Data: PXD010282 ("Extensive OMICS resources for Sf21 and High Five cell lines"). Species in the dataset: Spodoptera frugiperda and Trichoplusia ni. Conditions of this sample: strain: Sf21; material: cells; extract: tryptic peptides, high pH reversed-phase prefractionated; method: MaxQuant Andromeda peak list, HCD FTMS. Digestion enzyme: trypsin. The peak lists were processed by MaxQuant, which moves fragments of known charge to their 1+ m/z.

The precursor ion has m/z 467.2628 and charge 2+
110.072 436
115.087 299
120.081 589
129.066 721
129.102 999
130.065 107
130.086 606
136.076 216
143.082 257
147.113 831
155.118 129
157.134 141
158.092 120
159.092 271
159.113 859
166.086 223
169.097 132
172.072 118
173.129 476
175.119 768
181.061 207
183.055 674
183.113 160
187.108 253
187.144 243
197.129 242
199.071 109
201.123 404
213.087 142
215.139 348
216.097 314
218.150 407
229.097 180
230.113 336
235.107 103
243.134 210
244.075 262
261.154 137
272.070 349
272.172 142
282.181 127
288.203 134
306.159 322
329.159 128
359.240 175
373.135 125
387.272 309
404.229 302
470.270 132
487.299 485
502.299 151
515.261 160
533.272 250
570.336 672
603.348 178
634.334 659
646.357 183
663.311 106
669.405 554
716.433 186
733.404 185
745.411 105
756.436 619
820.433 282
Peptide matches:
1. LSVM[+15.9949]QALR (very high, 99%)
Precursor error: -0.3 ppm
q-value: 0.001
Precursor neutral mass: 932.511 Da
Stretches of unproven order: none
Assignments: 158.092: y1-NH3; 173.129: a2; 175.119: y1; 183.113: b2-H2O; 201.123: b2; 282.181: b3-H2O; 288.203: y2; 359.240: y3; 470.270: y4-NH3; 487.299: y4; 570.336: y5-CH4SO; 634.334: y5; 669.405: y6-CH4SO; 733.404: y6; 756.436: y7-CH4SO; 820.433: y7